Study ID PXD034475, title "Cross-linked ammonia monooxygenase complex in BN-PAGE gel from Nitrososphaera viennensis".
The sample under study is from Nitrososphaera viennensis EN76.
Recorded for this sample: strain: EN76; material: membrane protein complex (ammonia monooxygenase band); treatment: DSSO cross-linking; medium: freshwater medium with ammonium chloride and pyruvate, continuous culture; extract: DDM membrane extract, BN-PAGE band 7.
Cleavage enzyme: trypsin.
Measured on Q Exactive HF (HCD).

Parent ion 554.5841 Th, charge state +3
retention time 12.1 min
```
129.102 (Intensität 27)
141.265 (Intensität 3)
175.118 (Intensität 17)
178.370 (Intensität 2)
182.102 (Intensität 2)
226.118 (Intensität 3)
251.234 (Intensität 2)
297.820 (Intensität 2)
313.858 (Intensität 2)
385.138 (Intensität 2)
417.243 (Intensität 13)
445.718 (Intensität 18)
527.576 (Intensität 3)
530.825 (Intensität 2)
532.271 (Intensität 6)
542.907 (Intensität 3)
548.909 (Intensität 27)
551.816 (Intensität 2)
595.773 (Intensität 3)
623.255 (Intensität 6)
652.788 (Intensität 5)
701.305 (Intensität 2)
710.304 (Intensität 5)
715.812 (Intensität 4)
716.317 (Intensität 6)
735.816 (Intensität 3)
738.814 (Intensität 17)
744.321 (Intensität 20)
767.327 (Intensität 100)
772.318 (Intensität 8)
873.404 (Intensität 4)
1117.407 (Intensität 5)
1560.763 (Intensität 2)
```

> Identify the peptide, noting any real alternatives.
KGGS(fo)GGGGGESRDDIER
Conf.: 90%
Not ruled out: none found

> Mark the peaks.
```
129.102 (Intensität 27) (unassigned)
141.265 (Intensität 3) (unassigned)
175.118 (Intensität 17) (y1)
178.370 (Intensität 2) (unassigned)
182.102 (Intensität 2) (unassigned)
226.118 (Intensität 3) (b3-NH3)
251.234 (Intensität 2) (unassigned)
297.820 (Intensität 2) (unassigned)
313.858 (Intensität 2) (unassigned)
385.138 (Intensität 2) (unassigned)
417.243 (Intensität 13) (y3)
445.718 (Intensität 18) (y7++)
527.576 (Intensität 3) (unassigned)
530.825 (Intensität 2) (unassigned)
532.271 (Intensität 6) (y4)
542.907 (Intensität 3) (unassigned)
548.909 (Intensität 27) (prec-NH3+++)
551.816 (Intensität 2) (unassigned)
595.773 (Intensität 3) (y11++)
623.255 (Intensität 6) (b14++)
652.788 (Intensität 5) (y13++)
701.305 (Intensität 2) (y14-H2O++)
710.304 (Intensität 5) (y14++)
715.812 (Intensität 4) (unassigned)
716.317 (Intensität 6) (unassigned)
735.816 (Intensität 3) (unassigned)
738.814 (Intensität 17) (y15++)
744.321 (Intensität 20) (b16++)
767.327 (Intensität 100) (y16++)
772.318 (Intensität 8) (b10)
873.404 (Intensität 4) (y7-NH3)
1117.407 (Intensität 5) (unassigned)
1560.763 (Intensität 2) (unassigned)
```

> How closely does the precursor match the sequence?
Error in ppm: -5.8 (calculated m/z 554.5873).

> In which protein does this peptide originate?
Putative ammonia monooxygenase-associated protein (amoX, A0A060HKG4), residues 13 to 29.